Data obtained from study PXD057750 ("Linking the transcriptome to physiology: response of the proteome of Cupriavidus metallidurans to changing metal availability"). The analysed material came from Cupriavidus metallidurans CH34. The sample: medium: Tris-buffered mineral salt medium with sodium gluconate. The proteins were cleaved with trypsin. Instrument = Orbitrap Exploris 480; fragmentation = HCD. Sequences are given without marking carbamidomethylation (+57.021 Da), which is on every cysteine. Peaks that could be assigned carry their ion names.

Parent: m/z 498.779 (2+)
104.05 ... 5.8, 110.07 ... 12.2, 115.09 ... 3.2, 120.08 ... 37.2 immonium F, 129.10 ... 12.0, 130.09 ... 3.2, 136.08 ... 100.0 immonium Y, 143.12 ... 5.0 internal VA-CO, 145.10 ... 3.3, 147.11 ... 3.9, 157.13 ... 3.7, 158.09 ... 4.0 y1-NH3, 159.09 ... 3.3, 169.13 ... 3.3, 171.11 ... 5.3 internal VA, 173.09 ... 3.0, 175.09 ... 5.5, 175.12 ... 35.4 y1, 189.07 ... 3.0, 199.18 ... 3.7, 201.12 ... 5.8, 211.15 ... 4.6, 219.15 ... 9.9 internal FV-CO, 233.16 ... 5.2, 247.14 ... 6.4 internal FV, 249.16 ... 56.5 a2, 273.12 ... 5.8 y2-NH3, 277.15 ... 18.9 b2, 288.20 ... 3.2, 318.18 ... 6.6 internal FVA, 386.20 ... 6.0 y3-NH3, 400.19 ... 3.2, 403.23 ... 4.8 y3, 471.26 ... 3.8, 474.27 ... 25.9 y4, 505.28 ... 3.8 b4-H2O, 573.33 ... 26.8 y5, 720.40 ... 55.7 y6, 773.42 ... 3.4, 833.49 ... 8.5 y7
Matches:
* YLFVAIDR | 0.99
Calculated monoisotopic mass: 995.5440 Da; Order not shown by the fragments: I6-D7